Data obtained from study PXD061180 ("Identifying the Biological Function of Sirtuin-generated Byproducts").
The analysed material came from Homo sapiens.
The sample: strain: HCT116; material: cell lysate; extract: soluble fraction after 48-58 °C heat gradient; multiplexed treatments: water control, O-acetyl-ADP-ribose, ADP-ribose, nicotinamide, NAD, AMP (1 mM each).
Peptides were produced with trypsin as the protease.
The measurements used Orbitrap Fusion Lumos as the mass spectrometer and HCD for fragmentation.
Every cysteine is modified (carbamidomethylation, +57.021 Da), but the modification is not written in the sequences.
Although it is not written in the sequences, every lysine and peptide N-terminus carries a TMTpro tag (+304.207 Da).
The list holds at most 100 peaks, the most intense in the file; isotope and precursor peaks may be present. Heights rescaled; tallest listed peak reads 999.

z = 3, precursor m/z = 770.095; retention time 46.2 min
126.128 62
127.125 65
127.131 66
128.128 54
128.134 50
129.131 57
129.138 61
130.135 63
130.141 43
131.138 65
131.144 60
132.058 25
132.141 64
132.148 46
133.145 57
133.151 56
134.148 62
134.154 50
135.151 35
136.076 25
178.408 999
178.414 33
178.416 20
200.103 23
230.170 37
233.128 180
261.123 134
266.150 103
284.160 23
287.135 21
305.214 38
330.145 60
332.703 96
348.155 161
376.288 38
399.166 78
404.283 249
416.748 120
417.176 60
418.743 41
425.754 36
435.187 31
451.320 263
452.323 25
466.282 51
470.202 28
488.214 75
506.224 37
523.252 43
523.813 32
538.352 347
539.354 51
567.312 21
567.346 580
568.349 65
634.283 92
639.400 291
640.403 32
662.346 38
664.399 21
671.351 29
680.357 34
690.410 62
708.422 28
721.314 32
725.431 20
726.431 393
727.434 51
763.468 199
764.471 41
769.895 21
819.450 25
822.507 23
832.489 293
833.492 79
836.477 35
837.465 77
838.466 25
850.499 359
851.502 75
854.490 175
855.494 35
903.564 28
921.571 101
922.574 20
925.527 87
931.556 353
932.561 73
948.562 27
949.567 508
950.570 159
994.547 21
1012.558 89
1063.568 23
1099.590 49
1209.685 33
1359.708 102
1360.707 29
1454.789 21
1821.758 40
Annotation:
m/z 451.320: y1 +K
m/z 538.352: y2 +S
m/z 639.400: y3 +T
m/z 726.431: y4 +S
m/z 854.490: y5 +Q
m/z 925.527: y6 +A
m/z 1012.558: y7 +S
m/z 1099.590: y8 +S
m/z 1359.708: y10 +PY
m/z 680.357: y10^2+
m/z 404.283: b1 +V
m/z 567.346: b2 +Y
m/z 664.399: b3 +P
m/z 763.468: b4 +V
m/z 850.499: b5 +S
m/z 949.567: b6 +V
m/z 1209.685: b8 +PY
m/z 1454.789: b11 +SSA
m/z 708.422: y4-18
m/z 836.477: y5-18
m/z 837.465: y5-17
m/z 418.743: y5-18^2+
m/z 994.547: y7-18
m/z 671.351: y10-18^2+
m/z 832.489: b5-18
m/z 931.556: b6-18
m/z 376.288: a1
m/z 822.507: a5
m/z 921.571: a6
m/z 200.103: AQ internal
m/z 233.128: YP-28 internal
m/z 261.123: YP internal
m/z 266.150: PVS-18 internal
m/z 284.160: PVS internal
m/z 287.135: SAQ internal
m/z 330.145: PYS-18 internal
m/z 348.155: PYS internal
m/z 435.187: PYSS internal
m/z 506.224: PYSSA internal
m/z 634.283: PYSSAQ internal
m/z 136.076: Imm-Y
m/z 305.214: intact tag
m/z 126.128: reporter
m/z 127.125: reporter
m/z 127.131: reporter
m/z 128.128: reporter
m/z 128.134: reporter
m/z 129.131: reporter
m/z 129.138: reporter
m/z 130.135: reporter
m/z 130.141: reporter
m/z 131.138: reporter
m/z 131.144: reporter
m/z 132.141: reporter
m/z 132.148: reporter
m/z 133.145: reporter
m/z 133.151: reporter
m/z 134.148: reporter
m/z 134.154: reporter
m/z 135.151: reporter
m/z 452.323: y1 M+1
m/z 539.354: y2 M+1
m/z 568.349: b2 M+1
m/z 640.403: y3 M+1
m/z 727.434: y4 M+1
m/z 764.471: b4 M+1
m/z 833.492: b5-18 M+1
m/z 838.466: y5-17 M+1
m/z 851.502: b5 M+1
m/z 855.494: y5 M+1
m/z 922.574: a6 M+1
m/z 932.561: b6-18 M+1
m/z 950.570: b6 M+1
m/z 1360.707: y10 M+1
Proposed sequence: VYPVSVPYSSAQSTSK [0.99]
Elemental formula: C92[13C]14H168N20[15N]4O32; Explained intensity: 78%; Cleavages seen: 14 of 15; Protein's organism: Homo sapiens; Precursor neutral mass: 2307.263 Da